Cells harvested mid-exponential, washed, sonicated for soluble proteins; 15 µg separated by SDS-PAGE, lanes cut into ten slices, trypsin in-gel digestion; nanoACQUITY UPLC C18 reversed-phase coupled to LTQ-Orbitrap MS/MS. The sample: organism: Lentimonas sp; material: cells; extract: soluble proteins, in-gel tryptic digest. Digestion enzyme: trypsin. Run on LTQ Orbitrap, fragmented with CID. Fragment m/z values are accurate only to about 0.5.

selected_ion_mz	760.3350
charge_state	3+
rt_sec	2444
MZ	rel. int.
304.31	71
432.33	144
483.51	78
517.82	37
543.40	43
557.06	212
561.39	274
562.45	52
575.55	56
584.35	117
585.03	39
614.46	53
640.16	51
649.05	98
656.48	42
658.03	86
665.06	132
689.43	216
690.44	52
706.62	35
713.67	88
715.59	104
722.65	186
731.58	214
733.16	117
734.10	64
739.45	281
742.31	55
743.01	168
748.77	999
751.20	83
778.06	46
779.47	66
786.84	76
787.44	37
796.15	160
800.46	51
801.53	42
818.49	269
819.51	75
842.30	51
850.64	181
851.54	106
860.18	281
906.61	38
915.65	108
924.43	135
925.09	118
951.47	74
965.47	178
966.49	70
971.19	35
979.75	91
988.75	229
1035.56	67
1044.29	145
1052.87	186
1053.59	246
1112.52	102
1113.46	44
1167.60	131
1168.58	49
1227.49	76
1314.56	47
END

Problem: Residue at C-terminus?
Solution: Arginine (R).

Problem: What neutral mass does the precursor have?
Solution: The neutral mass is 2277.983 Da, from (m/z − 1.00728) × 3.

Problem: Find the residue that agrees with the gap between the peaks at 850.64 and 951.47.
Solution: The peaks are 100.83 apart, matching threonine (T) with residue mass 101.05.

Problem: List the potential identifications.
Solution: LGEVHDGAATTDFM[Oxidation]EQEQER
Confidence in the match: 0.99

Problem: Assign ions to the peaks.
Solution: y2 at 304.31, y3 at 432.33, y7++ at 483.51, b11-H2O++ at 517.82, y4-H2O at 543.40, y8++ at 557.06, y4 at 561.39, y4 13C at 562.45, b12-H2O++ at 575.55, b12++ at 584.35, y9++ at 614.46, b13-H2O++ at 649.05, b13++ at 658.03, y10++ at 665.06, y5 at 689.43, y11++ at 715.59, b14-H2O++ or y19+++ at 722.65, b14++ at 731.58, y12++ at 751.20, b8 at 779.47, b15++ at 796.15, y6-H2O at 800.46, y6 at 818.49, y6 13C at 819.51, b9 at 850.64, b9 13C at 851.54, b16++ at 860.18, b17-H2O++ at 915.65, b17++ at 924.43, b10 at 951.47, y7 at 965.47, y7 13C at 966.49, b18-H2O++ at 979.75, b18++ at 988.75, b19++ at 1052.87, y8 at 1112.52, y8 13C at 1113.46, b12 at 1167.60, b12 13C at 1168.58, y9 at 1227.49, b13 at 1314.56

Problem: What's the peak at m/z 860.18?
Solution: Ion: b16++. m/z: 860.18. Corresponds to the first 16 residues (LGEVHDGAATTDFMEQ), charge 2+.

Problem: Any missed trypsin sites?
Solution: There are none.

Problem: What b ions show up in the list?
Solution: b8, b9, b10, b12, b13, b14, b15, b16, b17, b18 and b19.

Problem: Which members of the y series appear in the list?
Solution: y2, y3, y4, y5, y6, y7, y8, y9, y10, y11 and y12.